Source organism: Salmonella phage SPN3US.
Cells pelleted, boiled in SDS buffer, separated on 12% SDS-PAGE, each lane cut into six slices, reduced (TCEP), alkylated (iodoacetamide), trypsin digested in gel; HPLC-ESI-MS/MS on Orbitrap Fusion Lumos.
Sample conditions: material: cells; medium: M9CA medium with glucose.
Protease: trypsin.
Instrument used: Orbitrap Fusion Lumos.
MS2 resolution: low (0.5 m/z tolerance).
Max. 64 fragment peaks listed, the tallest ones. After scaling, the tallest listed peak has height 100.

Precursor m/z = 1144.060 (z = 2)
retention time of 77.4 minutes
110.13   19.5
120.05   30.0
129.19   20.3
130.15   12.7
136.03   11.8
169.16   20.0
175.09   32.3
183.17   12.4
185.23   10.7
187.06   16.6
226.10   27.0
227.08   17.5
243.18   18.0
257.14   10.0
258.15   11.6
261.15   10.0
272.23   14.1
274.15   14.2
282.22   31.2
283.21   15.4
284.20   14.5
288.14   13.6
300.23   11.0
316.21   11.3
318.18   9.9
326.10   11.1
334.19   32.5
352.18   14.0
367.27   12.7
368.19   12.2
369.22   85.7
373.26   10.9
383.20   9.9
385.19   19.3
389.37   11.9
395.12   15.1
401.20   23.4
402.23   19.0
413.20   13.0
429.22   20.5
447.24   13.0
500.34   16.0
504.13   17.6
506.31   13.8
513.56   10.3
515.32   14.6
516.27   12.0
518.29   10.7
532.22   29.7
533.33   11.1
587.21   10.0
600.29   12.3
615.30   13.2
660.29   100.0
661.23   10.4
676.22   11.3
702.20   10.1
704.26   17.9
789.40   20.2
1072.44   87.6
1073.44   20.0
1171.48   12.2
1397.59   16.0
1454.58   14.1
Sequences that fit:
1) EGFLADSLGPEVPWEPGHPPR | 99%
Bonds covered: 14 of 20
From protein: Uncharacterized protein (SPN3US_0087, G5DEI0)
Position in protein: 108-128
Species: Salmonella phage
Precursor neutral mass: 2286.105 Da
Peak labels:
y1	175.09
y2	272.23
y3	369.22
y4	506.31
y6	660.29
y7	789.40
y9	1072.44
y10	1171.48
y12	1397.59
y13	1454.58
b2	187.06
b3	334.19
b4	447.24
b5	518.29
y3-NH3	352.18
b4-H2O	429.22
b6-H2O	615.30
b7-H2O	702.20
Imm-H	110.13
Imm-F	120.05
y6 iso1	661.23
y9 iso1	1073.44